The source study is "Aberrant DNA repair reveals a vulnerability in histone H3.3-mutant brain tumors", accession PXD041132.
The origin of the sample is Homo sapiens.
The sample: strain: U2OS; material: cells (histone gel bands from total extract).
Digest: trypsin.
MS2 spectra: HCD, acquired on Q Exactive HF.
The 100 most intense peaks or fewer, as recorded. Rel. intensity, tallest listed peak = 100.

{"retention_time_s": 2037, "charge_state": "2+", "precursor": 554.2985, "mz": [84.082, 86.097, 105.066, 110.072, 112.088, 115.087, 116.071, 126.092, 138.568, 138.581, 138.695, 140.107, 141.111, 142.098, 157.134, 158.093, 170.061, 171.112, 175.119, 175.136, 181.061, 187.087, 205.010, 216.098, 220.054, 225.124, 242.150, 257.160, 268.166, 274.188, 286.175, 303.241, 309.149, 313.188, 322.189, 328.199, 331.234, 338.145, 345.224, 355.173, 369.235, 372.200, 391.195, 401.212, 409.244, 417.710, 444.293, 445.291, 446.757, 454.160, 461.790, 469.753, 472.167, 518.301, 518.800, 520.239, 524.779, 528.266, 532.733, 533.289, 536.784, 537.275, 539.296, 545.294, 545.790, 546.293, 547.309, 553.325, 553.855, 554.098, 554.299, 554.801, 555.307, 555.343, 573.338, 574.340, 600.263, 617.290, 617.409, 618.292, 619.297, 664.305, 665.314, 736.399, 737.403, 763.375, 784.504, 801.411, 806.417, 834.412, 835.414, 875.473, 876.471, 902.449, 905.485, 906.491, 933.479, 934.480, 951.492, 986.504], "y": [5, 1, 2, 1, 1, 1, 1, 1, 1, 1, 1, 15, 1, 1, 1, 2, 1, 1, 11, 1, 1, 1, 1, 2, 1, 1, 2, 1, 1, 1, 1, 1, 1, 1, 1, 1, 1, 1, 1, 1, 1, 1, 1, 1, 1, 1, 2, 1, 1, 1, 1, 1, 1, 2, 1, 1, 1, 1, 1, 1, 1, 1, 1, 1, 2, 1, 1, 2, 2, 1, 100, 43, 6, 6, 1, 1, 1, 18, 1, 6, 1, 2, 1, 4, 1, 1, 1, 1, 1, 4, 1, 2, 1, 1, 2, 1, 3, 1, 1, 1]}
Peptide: SQRYEVAVR - 0.99
Elemental formula: C47H78N16O15
Precursor error: -0.7 ppm
Intensity explained: 68%
Cleavages seen: 7 of 8
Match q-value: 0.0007
Source protein: Peroxisomal acyl-coenzyme A oxidase 1 (ACOX1, Q15067)
Residues: 57-65
Order taken from the database: S1-Q2
Explained peaks: 175.119 = y1 | 274.188 = y2 | 345.224 = y3 | 444.293 = y4 | 573.338 = y5 | 736.399 = y6 | 446.757 = y7++ | 216.098 = b2 | 372.200 = b3 | 664.305 = b5 | 763.375 = b6 | 834.412 = b7 | 417.710 = b7++ | 933.479 = b8 | 158.093 = y1-NH3 | 257.160 = y2-NH3 | 328.199 = y3-NH3 | 875.473 = y7-NH3 | 355.173 = b3-NH3 | 806.417 = a7 | 905.485 = a8 | 545.294 = parent-H2O++ | 545.790 = parent-NH3++ | 554.299 = parent++ | 112.088 = immonium R-NH3 | 546.293 = parent-NH3++ M+1 | 554.801 = parent++ M+1 | 555.307 = parent++ M+2 | 574.340 = y5 M+1 | 665.314 = b5 M+1 | 737.403 = y6 M+1 | 835.414 = b7 M+1 | 876.471 = y7-NH3 M+1 | 906.491 = a8 M+1 | 934.480 = b8 M+1